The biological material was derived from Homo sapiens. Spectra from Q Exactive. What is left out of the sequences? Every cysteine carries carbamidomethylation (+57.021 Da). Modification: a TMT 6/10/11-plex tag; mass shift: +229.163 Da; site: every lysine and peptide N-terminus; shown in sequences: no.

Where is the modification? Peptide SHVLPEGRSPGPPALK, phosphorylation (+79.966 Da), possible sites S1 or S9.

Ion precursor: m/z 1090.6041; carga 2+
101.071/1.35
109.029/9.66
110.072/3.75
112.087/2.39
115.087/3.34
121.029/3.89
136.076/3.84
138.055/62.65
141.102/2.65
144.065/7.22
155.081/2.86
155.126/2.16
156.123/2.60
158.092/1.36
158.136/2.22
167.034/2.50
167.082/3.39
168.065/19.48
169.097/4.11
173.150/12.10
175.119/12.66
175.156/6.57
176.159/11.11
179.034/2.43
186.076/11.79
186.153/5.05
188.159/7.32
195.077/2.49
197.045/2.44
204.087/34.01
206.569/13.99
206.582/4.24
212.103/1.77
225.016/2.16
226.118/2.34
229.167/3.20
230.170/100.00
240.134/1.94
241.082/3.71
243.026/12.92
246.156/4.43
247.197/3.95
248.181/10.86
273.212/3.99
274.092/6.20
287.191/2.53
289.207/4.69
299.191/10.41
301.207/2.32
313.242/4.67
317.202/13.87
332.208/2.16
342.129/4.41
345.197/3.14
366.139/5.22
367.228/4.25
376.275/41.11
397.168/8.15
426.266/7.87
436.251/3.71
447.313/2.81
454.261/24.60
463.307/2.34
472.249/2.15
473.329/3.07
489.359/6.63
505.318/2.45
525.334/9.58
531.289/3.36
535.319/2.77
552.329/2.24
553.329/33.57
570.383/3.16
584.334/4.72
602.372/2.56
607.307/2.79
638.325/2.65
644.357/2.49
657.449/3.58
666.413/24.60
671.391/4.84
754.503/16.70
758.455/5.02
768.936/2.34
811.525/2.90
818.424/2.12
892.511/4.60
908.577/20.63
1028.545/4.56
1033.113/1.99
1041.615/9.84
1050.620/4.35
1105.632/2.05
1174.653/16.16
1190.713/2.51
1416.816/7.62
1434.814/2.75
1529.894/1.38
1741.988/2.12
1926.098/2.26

site: S9 | peptide: SHVLPEGRS[+79.9663]PGPPALK. Agreement with b2 at 454.261, b3 at 553.329 and b4 at 666.413 is found for S9 but not for S1.

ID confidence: secure
Identified fragments:
- 376.275: y1
- 489.359: y2
- 657.449: y4
- 754.503: y5
- 811.525: y6
- 908.577: y7
- 317.202: b1
- 454.261: b2
- 553.329: b3
- 666.413: b4
- 892.511: b6
- 1105.632: b8
- 1190.713: y10-H3PO4
- 1416.816: y12-H3PO4
- 1529.894: y13-H3PO4
- 436.251: b2-H2O
- 535.319: b3-H2O
- 1174.653: b9-H3PO4
- 289.207: a1
- 426.266: a2
- 525.334: a3
- 1041.615: precursor-H3PO4++
- 110.072: imm. H
- 112.087: imm. R-NH3
- 230.170: intact tag